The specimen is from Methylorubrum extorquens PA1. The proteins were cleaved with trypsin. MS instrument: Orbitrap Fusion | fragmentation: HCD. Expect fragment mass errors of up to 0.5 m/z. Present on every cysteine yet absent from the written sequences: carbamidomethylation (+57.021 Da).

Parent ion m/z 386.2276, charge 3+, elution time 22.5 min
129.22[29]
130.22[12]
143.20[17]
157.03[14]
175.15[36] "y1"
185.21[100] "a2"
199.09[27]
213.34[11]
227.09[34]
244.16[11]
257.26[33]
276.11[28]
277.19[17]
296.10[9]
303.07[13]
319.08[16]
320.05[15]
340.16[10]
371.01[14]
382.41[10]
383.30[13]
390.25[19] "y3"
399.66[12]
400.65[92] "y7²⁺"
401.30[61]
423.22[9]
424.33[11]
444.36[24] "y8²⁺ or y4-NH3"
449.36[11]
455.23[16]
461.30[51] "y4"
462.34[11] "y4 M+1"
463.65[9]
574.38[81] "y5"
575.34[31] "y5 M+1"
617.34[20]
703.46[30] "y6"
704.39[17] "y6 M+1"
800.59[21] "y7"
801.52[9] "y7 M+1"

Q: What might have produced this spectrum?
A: LVGSPELASKR (confidence 0.99)

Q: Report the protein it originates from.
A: Phosphoribosylformylglycinamidine synthase subunit PurL (purL, A0AAX3WEU2), residues 407 to 417.

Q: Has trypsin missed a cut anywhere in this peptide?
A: 1, on the C-terminal side of K10.